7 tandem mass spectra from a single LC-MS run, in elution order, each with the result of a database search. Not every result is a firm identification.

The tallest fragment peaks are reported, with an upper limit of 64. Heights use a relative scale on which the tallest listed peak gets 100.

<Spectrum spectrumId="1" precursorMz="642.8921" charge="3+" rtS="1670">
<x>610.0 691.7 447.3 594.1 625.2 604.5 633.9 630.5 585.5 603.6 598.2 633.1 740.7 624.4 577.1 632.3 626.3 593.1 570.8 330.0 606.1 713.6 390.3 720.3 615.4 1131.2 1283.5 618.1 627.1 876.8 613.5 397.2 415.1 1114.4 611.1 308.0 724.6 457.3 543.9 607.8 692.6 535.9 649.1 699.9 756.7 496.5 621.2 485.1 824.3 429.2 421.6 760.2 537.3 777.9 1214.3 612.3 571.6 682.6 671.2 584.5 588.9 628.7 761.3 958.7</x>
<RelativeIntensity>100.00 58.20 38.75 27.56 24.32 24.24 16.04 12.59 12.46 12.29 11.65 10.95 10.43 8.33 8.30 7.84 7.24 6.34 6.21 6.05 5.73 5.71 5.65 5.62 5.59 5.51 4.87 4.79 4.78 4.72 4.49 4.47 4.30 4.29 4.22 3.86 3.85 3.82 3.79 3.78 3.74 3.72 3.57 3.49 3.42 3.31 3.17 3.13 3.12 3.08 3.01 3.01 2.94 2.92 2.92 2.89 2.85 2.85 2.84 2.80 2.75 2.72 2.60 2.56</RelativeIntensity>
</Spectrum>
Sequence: LADDEGDS[Phospho]DSES[Phospho]VGQSR - medium, 75% or LADDEGDSDS[Phospho]ES[Phospho]VGQSR - very low, 15%
Annotation under the best match: 390.3 = y3 | 447.3 = y4 | 607.8 = b11²⁺ | 610.0 = precursor-H3PO4³⁺ | 615.4 = y6-H3PO4 | 691.7 = b12²⁺ or b13-H3PO4²⁺ | 720.3 = b14-H3PO4²⁺ | 740.7 = b13²⁺ | 876.8 = b16²⁺ | 1214.3 = b11 | 1283.5 = b12-H3PO4

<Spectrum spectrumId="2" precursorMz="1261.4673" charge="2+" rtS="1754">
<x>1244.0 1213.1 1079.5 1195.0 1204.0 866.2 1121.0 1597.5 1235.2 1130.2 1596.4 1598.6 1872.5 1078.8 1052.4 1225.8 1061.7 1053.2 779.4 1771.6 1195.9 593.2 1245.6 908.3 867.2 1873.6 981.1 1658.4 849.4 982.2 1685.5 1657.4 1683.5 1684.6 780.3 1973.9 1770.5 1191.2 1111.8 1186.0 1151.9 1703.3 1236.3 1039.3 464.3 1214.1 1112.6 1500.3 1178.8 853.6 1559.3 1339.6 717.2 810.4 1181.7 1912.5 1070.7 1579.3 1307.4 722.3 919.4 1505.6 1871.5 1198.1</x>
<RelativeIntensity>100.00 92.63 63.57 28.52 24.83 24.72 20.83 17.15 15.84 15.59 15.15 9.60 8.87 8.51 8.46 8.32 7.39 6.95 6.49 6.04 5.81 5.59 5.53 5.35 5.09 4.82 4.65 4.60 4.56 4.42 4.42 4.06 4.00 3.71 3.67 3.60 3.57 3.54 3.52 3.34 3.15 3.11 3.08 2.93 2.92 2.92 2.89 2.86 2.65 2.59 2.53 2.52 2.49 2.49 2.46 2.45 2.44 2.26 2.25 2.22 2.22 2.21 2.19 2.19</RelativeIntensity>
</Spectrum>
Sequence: S[Phospho]PTPSTTSSPC[Carbamidomethyl]ASEADSGEEEC[Carbamidomethyl]R - fairly high, 85% or SPT[Phospho]PSTTSSPC[Carbamidomethyl]ASEADSGEEEC[Carbamidomethyl]R - very low, 10%
Theoretical neutral mass: 2520.9258 Da | Error: -2.3 ppm | Explained intensity: 18% | Stretches of unproven order: S1-T3, P4-T6, P10-E14, A15-D16, S17-G18, E21-R23
Annotation under the best match: 464.3 = y3 | 593.2 = y4 | 722.3 = y5 | 866.2 = y7 | 867.2 = y7 iso1 | 908.3 = b9-H2O | 1052.4 = y9 | 1053.2 = y9 iso1 | 1078.8 = y20²⁺ | 1596.4 = y14 | 1597.5 = y14 iso1 | 1683.5 = y15 | 1684.6 = y15 iso1 | 1770.5 = y16 | 1871.5 = y17

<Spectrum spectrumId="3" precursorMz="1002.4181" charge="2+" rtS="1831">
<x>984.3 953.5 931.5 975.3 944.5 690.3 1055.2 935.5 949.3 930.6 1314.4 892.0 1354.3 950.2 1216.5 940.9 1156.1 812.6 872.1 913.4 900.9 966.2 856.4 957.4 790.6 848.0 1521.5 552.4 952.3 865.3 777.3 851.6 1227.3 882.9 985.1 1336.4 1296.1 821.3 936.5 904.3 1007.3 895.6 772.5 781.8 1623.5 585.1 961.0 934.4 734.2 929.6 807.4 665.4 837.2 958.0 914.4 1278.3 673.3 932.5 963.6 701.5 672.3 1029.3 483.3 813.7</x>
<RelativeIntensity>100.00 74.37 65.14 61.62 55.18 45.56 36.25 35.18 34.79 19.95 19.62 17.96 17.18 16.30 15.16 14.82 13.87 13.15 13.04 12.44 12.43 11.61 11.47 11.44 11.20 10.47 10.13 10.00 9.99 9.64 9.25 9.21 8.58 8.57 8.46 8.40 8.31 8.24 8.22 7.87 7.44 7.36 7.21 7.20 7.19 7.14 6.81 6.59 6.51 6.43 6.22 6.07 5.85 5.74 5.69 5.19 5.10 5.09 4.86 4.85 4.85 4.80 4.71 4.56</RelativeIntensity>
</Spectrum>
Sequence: KPASVS[Phospho]PTT[Phospho]PTSPTEGEAS - low, 40% or KPASVS[Phospho]PTTPTS[Phospho]PTEGEAS - very low, 25% or KPASVS[Phospho]PTTPT[Phospho]SPTEGEAS - very low, 20%
Annotation under the best match: 483.3 = b5 | 552.4 = b6-H3PO4 | 672.3 = y7-H2O | 690.3 = y7 | 772.5 = b15-H3PO4²⁺ | 777.3 = y8 | 821.3 = b15²⁺ | 865.3 = b17-H3PO4²⁺ | 900.9 = b18-H3PO4²⁺ | 931.5 = b9-H3PO4 | 932.5 = b9-H3PO4 iso1 | 953.5 = precursor-H3PO4²⁺ | 957.4 = y10-H2O | 975.3 = y10 | 1029.3 = b9 | 1156.1 = y11 | 1216.5 = b12-H3PO4 | 1227.3 = b11 | 1314.4 = b12 | 1336.4 = y13-H2O | 1354.3 = y13 | 1521.5 = y14 | 1623.5 = b15-H2O

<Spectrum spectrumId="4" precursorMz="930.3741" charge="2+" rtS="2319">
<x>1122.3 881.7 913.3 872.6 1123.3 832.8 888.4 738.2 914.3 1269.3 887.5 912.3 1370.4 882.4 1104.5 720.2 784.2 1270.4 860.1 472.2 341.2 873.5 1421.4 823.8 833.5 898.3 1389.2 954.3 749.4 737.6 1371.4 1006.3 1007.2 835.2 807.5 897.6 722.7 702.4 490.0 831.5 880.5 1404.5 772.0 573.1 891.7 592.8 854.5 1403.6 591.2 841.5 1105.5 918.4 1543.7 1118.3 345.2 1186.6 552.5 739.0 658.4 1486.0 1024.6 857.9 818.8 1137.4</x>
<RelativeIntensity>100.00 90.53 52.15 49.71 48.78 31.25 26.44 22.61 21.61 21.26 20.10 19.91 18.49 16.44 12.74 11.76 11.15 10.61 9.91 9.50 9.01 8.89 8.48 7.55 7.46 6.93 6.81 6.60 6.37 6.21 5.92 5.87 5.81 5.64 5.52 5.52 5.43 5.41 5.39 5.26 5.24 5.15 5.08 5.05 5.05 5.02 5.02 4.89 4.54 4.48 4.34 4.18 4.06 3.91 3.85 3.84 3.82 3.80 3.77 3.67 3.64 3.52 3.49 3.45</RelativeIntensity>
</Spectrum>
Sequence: MDAGDTFPATEESS[Phospho]PPK - medium, 70% or MDAGDTFPATEES[Phospho]SPPK - very low, 25%
Annotation under the best match: 341.2 = y3 | 472.2 = b5-H2O | 573.1 = b6-H2O | 591.2 = b6 | 720.2 = b7-H2O | 722.7 = y14-H3PO4²⁺ | 738.2 = b7 | 739.0 = b7 iso1 | 881.7 = precursor-H3PO4²⁺ | 888.4 = b9-H2O | 954.3 = y8 | 1118.3 = b11-H2O | 1122.3 = y10 | 1123.3 = y10 iso1 | 1269.3 = y11 | 1270.4 = y11 iso1 | 1370.4 = y12 | 1371.4 = y12 iso1 | 1421.4 = b14-H3PO4

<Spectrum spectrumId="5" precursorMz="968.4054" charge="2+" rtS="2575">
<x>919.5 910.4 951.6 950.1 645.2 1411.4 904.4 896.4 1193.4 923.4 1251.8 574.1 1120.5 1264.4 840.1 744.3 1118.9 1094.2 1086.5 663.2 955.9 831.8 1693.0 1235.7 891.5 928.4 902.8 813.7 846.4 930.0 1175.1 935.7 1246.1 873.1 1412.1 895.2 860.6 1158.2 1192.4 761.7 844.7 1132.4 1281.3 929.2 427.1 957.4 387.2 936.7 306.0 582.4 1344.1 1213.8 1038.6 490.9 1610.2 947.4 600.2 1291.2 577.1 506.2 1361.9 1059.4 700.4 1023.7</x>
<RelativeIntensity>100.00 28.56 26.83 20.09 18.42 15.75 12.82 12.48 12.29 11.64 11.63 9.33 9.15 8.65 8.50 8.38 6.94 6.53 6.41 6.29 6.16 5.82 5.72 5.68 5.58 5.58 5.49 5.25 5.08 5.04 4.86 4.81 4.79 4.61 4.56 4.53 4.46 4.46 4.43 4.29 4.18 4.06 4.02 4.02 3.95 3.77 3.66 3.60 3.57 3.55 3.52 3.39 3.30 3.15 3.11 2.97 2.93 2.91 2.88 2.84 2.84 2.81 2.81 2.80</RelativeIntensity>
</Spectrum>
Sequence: TGS[Phospho]AQC[Carbamidomethyl]MTQFVASENPK - low, 60% or T[Phospho]GSAQC[Carbamidomethyl]MTQFVASENPK - very low, 35%
Annotation under the best match: 427.1 = b5-H3PO4 | 574.1 = y5 | 645.2 = y6 | 744.3 = y7 | 891.5 = y8 | 919.5 = precursor-H3PO4²⁺ | 947.4 = b9-H3PO4 | 1094.2 = b10-H3PO4 | 1120.5 = y10 | 1192.4 = b10 | 1193.4 = b11-H3PO4 | 1251.8 = y11 | 1264.4 = b12-H3PO4 | 1411.4 = y12

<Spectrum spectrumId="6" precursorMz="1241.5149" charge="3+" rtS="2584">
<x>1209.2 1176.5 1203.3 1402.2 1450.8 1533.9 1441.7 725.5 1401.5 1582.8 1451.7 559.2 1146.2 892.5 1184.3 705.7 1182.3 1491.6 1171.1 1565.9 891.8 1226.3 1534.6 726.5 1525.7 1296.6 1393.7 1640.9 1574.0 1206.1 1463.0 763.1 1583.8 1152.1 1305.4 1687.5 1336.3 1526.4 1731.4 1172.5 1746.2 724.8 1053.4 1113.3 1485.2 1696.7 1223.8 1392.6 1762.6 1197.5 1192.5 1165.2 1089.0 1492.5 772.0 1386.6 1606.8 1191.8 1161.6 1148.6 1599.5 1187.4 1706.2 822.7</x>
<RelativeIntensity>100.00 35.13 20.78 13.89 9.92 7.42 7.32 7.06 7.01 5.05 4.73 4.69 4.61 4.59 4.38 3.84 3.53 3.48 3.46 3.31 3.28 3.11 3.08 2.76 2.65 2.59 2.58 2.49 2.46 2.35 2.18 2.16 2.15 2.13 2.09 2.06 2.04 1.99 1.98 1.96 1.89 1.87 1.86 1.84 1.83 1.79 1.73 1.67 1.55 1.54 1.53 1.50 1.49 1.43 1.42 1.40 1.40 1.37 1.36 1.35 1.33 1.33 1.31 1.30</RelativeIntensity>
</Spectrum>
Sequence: [Acetyl]-MDRNPS[Phospho]PPPPTC[Carbamidomethyl]GS[Phospho]EDEEDLGGGDRIGSTVYSK - low, 60% or [Acetyl]-MDRNPS[Phospho]PPPPT[Phospho]C[Carbamidomethyl]GSEDEEDLGGGDRIGSTVYSK - very low, 20%
Annotation under the best match: 559.2 = b4 | 725.5 = b6-H3PO4 | 726.5 = b6-H3PO4 iso1 | 763.1 = y15²⁺ | 891.8 = y17²⁺ | 1206.1 = y22²⁺ | 1209.2 = precursor-H3PO4³⁺ | 1402.2 = y26²⁺ | 1441.7 = y27-H2O²⁺ | 1450.8 = y27²⁺ | 1491.6 = b26²⁺ | 1582.8 = y29²⁺

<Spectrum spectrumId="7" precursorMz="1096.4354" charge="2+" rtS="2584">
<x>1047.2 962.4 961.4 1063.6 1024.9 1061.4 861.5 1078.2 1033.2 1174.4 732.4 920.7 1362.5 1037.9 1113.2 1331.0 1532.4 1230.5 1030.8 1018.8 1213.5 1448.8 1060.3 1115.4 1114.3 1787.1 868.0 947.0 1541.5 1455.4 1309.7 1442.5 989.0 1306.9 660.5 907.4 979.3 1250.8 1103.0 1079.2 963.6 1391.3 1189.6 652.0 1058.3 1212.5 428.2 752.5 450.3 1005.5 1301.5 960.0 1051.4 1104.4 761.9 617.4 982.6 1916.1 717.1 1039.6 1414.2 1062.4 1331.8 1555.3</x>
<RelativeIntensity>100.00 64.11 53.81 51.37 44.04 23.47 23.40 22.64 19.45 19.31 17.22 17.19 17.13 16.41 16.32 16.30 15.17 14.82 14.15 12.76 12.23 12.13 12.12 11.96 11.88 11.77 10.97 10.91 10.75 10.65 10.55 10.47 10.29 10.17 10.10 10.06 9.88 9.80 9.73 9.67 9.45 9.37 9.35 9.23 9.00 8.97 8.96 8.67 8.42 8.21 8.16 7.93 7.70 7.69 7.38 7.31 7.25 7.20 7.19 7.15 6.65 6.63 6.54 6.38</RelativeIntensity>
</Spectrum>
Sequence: FDDS[Phospho]DTEQIAEEGDDNLAK - medium, 70% or FDDSDT[Phospho]EQIAEEGDDNLAK - very low, 20%
Annotation under the best match: 428.2 = y4-NH3 | 652.0 = y12²⁺ | 732.4 = y7 | 861.5 = y8 | 1033.2 = b9-H3PO4 | 1047.2 = precursor-H3PO4²⁺ | 1061.4 = y10 | 1062.4 = y10 iso1 | 1104.4 = b10-H3PO4 | 1113.2 = b9-H2O | 1174.4 = y11 | 1362.5 = b12-H3PO4 | 1442.5 = b12-H2O | 1532.4 = y14

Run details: The sample derives from Mus musculus. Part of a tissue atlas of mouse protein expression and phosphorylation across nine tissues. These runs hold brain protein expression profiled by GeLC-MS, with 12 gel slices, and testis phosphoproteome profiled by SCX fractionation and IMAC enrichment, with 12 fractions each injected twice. Conditions of this sample: run type: fraction series; material: testis; extract: phosphopeptides, SCX-IMAC enrichment; fraction: 3. The sample was digested using trypsin. Data were collected with CID fragmentation on LTQ Orbitrap. MS2 resolution: low (0.5 m/z tolerance).